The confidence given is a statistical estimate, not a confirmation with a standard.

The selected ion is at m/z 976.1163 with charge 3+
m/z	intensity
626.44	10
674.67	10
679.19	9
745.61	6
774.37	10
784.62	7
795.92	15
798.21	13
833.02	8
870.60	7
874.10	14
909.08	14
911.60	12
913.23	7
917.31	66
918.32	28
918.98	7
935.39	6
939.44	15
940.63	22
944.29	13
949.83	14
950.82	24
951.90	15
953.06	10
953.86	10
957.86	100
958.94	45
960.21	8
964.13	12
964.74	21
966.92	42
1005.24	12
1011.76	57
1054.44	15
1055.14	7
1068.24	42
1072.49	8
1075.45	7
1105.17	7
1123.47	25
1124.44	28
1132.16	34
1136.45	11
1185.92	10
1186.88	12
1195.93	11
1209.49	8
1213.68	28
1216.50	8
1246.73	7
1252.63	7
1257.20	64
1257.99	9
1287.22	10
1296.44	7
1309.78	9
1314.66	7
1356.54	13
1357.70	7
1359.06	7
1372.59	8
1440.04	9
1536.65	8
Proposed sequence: IDGQSYQLSTPTVTSPSNHN[Deamidated]GDTSQYK (confidence 80%); or IDGQSYQLSTPTVTSPSN[Deamidated]HNGDTSQYK (confidence 5%)
Protein: Caffeoyl-CoA O-methyltransferase (KP509_16G046300, A0A8T2SZZ0) | Position in protein: 20-46 | Organism: Ceratopteris richardii
Ion assignments (top candidate):
626.44	10	y5 or y11^2+
674.67	10	unassigned
679.19	9	unassigned
745.61	6	unassigned
774.37	10	b7-H2O
784.62	7	unassigned
795.92	15	unassigned
798.21	13	y7
833.02	8	unassigned
870.60	7	unassigned
874.10	14	unassigned
909.08	14	unassigned
911.60	12	unassigned
913.23	7	y8
917.31	66	y17^2+
918.32	28	unassigned
918.98	7	unassigned
935.39	6	unassigned
939.44	15	b18^2+
940.63	22	unassigned
944.29	13	unassigned
949.83	14	unassigned
950.82	24	unassigned
951.90	15	unassigned
953.06	10	unassigned
953.86	10	unassigned
957.86	100	unassigned
958.94	45	unassigned
960.21	8	unassigned
964.13	12	unassigned
964.74	21	unassigned
966.92	42	unassigned
1005.24	12	unassigned
1011.76	57	y19^2+
1054.44	15	unassigned
1055.14	7	unassigned
1068.24	42	y20^2+
1072.49	8	unassigned
1075.45	7	b10-H2O
1105.17	7	unassigned
1123.47	25	unassigned
1124.44	28	unassigned
1132.16	34	y21^2+
1136.45	11	unassigned
1185.92	10	unassigned
1186.88	12	unassigned
1195.93	11	unassigned
1209.49	8	unassigned
1213.68	28	y22^2+
1216.50	8	unassigned
1246.73	7	unassigned
1252.63	7	unassigned
1257.20	64	y23^2+
1257.99	9	unassigned
1287.22	10	unassigned
1296.44	7	unassigned
1309.78	9	unassigned
1314.66	7	unassigned
1356.54	13	unassigned
1357.70	7	unassigned
1359.06	7	unassigned
1372.59	8	unassigned
1440.04	9	unassigned
1536.65	8	y14

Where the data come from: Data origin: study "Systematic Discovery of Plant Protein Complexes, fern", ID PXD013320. This one is from Ceratopteris richardii. Cleaved with trypsin. Instrument | Orbitrap Fusion. Fragments were measured at unit resolution, so match them within 0.5 m/z.